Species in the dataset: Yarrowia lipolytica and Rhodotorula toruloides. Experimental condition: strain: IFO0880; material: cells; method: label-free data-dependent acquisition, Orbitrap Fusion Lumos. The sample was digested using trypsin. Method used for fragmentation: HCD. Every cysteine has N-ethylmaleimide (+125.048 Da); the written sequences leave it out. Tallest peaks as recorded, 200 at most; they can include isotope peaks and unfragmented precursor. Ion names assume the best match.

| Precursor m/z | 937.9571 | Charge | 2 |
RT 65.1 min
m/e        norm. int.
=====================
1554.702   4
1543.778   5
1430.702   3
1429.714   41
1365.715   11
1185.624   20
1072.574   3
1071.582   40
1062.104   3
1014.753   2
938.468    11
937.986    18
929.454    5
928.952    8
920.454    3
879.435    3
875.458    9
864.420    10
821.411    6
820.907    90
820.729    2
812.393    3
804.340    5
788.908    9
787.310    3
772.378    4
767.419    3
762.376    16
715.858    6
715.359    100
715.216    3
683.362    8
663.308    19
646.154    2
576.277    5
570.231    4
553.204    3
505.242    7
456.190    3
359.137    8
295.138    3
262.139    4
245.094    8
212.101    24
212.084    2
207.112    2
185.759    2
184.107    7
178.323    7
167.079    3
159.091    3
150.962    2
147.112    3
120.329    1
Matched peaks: y1 +K (147.112), y2 +D (262.139), y4 +GW (505.242), y5 +A (576.277), y6 +S (663.308), y7 +V (762.376), y8 +I (875.458), y10 +PV (1071.582), y11 +N (1185.624), y13 +PM[Oxidation] (1429.714), y13^2 (715.359), y14^2 +N (772.378), y15^2 +P (820.907), y16^2 +S (864.420), b7 (804.340), y13-64 (1365.715), y13-64^2 (683.362), y15-64^2 (788.908), y15-17^2 (812.393), b7-17 (787.310), a2 (207.112), precursor-18^2 (928.952), int. PN-28 (184.107), int. PN (212.101), int. PM[Oxidation] (245.094), int. NPM[Oxidation] (359.137), int. PNPM[Oxidation] (456.190), int. PNPM[Oxidation]N (570.231), W immonium (159.091), y13^2 isotope (715.858), y15^2 isotope (821.411), precursor-18^2 isotope (929.454)
Peptide: FSPNPM[Oxidation]NPVIVSAGWDK
Confidence: very strong, 99%
Mods: oxidation on M6
Elemental formula: C85H127N21O25S
Matched intensity: 85%
Backbone bonds with an ion: 13 of 16
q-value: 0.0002